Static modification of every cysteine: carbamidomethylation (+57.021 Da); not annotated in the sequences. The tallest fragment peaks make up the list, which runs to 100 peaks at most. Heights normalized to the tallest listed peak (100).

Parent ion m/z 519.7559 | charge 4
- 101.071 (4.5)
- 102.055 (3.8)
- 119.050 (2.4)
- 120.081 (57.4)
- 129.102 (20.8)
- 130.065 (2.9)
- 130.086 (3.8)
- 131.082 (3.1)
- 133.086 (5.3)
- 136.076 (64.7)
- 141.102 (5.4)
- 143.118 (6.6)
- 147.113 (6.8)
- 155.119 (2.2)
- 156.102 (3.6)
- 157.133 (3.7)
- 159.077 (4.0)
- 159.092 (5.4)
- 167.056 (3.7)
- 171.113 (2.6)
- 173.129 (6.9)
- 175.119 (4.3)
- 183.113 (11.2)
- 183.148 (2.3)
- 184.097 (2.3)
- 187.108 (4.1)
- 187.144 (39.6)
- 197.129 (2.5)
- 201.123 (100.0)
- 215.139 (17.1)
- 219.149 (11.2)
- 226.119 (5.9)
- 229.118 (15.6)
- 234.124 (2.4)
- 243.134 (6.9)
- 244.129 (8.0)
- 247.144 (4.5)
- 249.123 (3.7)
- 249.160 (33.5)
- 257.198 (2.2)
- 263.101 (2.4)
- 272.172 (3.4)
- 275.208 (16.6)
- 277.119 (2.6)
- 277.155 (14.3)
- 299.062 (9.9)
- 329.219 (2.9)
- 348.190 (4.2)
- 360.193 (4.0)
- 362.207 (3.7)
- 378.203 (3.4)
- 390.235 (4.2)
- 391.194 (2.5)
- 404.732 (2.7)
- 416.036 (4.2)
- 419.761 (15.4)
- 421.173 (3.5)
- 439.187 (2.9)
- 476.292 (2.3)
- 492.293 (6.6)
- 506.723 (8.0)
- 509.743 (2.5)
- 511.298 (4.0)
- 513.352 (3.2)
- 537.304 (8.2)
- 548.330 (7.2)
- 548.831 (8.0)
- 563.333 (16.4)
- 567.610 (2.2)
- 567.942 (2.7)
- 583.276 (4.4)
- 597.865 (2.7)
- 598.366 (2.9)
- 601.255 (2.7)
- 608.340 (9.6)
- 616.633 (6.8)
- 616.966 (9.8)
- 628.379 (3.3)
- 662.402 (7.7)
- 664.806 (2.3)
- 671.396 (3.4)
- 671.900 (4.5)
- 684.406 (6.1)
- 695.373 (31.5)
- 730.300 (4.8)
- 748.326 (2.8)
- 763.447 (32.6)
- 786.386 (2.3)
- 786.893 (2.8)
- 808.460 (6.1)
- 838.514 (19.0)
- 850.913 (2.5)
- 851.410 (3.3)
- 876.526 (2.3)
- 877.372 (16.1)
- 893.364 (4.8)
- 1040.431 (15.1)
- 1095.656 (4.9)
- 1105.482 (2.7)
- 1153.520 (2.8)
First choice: DLFEERGEEYLSAFDKK
Probability correct: 99%
Alternative assignments: none
Modified residues: none; Calculated mass: 2074.9848 Da; Precursor error: +4.7 ppm; Matched intensity: 45%; Protein: Protein PRRC2B (PRRC2B, Q5JSZ5); Organism: Homo sapiens
Assigned peaks:
- y(1), 147.11
- y(2), 275.21
- y(3), 390.24
- y(4), 537.30
- y(5), 608.34
- y(6), 695.37
- y(6)^2, 348.19
- y(7), 808.46
- y(7)^2, 404.73
- y(13)^2, 786.39
- y(14)^2, 850.91
- y(14)^3, 567.61
- y(15)^3, 616.63
- b(2), 229.12
- b(9), 1105.48
- y(1)-18, 129.10
- y(1)-17, 130.09
- y(2)-18, 257.20
- y(3)-17^2, 187.11
- a(2), 201.12
- int. FDK, 391.19
- int. SAFD, 421.17
- imm. E, 102.06
- imm. F, 120.08
- imm. Y, 136.08
- y(14)^3 M+1, 567.94
- y(15)^3 M+1, 616.97
- y(13)^2 M+1, 786.89
- y(14)^2 M+1, 851.41

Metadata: Organism: Homo sapiens. The sample: strain: HEK293T; medium: DMEM with 10% fetal calf serum and 2 mM glutamine; method: Q Exactive, HCD, label-free. The proteins had been digested by trypsin. Tandem mass spectra were obtained by HCD.